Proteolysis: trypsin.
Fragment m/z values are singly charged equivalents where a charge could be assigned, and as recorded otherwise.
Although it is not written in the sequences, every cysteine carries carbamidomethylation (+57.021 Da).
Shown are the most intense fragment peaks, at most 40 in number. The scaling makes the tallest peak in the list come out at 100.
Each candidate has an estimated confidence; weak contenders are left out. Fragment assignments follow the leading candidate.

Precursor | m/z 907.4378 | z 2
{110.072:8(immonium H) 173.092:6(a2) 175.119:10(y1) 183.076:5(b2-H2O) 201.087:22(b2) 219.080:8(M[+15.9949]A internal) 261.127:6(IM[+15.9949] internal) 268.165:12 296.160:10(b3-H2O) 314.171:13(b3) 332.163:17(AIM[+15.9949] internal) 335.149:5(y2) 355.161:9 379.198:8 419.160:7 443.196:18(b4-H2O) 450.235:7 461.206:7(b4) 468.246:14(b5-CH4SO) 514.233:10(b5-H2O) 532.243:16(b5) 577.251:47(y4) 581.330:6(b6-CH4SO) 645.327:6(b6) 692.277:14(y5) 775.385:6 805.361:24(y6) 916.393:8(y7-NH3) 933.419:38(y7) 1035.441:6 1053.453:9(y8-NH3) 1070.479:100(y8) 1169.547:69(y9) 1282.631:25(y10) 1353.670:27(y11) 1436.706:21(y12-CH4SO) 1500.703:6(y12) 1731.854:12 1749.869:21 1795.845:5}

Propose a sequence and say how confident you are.
EAIM[+15.9949]AIVHQLDNQCR, 0.99

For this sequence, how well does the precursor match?
A theoretical m/z of 907.4378 puts the error at 0.0 ppm.